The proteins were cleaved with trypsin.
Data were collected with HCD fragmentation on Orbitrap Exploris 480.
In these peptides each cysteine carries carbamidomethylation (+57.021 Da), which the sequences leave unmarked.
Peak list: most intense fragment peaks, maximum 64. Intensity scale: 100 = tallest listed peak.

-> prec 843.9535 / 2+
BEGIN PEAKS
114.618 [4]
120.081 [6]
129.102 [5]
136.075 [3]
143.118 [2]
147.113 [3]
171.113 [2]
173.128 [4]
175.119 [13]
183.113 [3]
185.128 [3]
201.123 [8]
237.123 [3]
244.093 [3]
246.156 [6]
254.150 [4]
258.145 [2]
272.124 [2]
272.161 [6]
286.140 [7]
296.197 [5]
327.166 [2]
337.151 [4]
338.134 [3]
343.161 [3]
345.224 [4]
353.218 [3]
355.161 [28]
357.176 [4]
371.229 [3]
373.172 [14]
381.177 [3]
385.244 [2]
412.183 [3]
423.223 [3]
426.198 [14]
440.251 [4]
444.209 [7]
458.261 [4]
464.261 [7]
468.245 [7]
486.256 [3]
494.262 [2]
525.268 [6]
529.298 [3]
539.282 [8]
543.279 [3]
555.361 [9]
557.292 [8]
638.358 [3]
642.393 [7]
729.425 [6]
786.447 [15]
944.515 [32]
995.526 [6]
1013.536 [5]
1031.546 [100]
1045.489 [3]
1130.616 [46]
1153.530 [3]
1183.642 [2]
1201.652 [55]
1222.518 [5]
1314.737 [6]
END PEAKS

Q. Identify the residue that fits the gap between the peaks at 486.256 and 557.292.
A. Spacing 71.036 -> alanine (A), residue mass 71.037.

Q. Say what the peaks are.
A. internal AV-CO = 143.12 | internal AV = 171.11 | internal LS-CO = 173.13 | y1 = 175.12 | internal LS-H2O = 183.11 | internal IA = 185.13 | internal LS = 201.12 | y2 = 246.16 | internal SIA-H2O = 254.15 | a3 = 258.15 | internal SSP = 272.12 | internal SIA = 272.16 | b3 = 286.14 | y3 = 345.22 | b4-H2O = 355.16 | internal SIAV = 371.23 | b4 = 373.17 | internal LSIA = 385.24 | a5 = 458.26 | b5-H2O = 468.25 | b5 = 486.26 | a6 = 529.30 | b6-H2O = 539.28 | y5 = 555.36 | b6 = 557.29 | y6 = 642.39 | y7 = 729.43 | y8 = 786.45 | y10 = 944.52 | y11-H2O = 1013.54 | y11 = 1031.55 | y12 = 1130.62 | y13-H2O = 1183.64 | y13 = 1201.65 | y14 = 1314.74

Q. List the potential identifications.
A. GDLSIAVSTGGSSPIVAR (confident, 99%)

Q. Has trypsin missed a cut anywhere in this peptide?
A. Count: 0.

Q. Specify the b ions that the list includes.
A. b3, b4, b5 and b6.

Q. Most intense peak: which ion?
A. m/z 1031.546 = y11; the last 11 residues (STGGSSPIVAR), charge 1+.

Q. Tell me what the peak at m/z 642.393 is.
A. The peak at m/z 642.393 is assigned to y6, which represents the last 6 residues (SPIVAR), charge 1+.